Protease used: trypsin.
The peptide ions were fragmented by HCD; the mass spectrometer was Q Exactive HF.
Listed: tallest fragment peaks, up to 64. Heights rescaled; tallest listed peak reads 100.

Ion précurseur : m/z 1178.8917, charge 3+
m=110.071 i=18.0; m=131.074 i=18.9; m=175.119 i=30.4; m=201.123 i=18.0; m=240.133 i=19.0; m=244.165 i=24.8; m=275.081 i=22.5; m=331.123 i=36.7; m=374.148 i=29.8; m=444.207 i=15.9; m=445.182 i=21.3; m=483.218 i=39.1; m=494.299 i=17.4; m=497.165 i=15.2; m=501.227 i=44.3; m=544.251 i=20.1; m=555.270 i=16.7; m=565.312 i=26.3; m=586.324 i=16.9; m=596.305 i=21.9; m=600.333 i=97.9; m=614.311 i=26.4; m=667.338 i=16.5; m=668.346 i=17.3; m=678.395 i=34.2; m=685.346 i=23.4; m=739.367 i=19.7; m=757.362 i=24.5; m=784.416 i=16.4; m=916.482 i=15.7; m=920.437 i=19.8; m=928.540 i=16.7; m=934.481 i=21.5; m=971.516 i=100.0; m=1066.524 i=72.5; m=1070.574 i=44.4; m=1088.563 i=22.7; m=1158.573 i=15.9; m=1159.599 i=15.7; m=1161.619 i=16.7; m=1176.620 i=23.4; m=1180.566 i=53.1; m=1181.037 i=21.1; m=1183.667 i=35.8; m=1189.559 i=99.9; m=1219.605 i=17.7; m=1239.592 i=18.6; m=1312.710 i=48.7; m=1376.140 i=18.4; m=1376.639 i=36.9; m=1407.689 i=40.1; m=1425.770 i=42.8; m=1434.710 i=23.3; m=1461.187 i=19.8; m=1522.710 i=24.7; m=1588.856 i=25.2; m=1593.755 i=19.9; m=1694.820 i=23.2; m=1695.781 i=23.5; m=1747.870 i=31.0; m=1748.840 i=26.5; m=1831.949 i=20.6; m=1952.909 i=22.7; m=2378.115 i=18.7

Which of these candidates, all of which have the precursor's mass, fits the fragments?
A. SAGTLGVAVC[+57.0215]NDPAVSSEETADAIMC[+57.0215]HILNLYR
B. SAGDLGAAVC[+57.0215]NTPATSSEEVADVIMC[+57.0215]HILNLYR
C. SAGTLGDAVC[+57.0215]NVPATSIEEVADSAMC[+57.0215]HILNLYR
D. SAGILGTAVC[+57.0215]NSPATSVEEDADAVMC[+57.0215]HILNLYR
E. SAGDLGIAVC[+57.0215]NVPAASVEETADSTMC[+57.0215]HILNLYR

Answer: E, SAGDLGIAVC[+57.0215]NVPAASVEETADSTMC[+57.0215]HILNLYR. A count of matched b and y ions gives 7 for A, 9 for B, 6 for C, 7 for D and 21 for E.

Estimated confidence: 99%
What each peak is: y1 +R at 175.119, y4 +NLY at 565.312, y5 +L at 678.395, y7 +HI at 928.540, y8 +C[+57.0215] at 1088.563, y9 +M at 1219.605, y11 +ST at 1407.689, y12 +D at 1522.710, y13 +A at 1593.755, y14 +T at 1694.820, y16 +EE at 1952.909, y21 at 2378.115, y21++ at 1189.559, y24++ +C[+57.0215]NV at 1376.140, y26++ +AV at 1461.187, b4 at 331.123, b5 +L at 444.207, b6 +G at 501.227, b7 +I at 614.311, b8 +A at 685.346, b9 +V at 784.416, y21-H2O++ at 1180.566, y21-NH3++ at 1181.037, b6-H2O at 483.218, b7-H2O at 596.305, b8-H2O at 667.338, a7 at 586.324, PAA internal at 240.133, C[+57.0215]N internal at 275.081, VC[+57.0215]N internal at 374.148, imm. H at 110.071, y24++ iso1 at 1376.639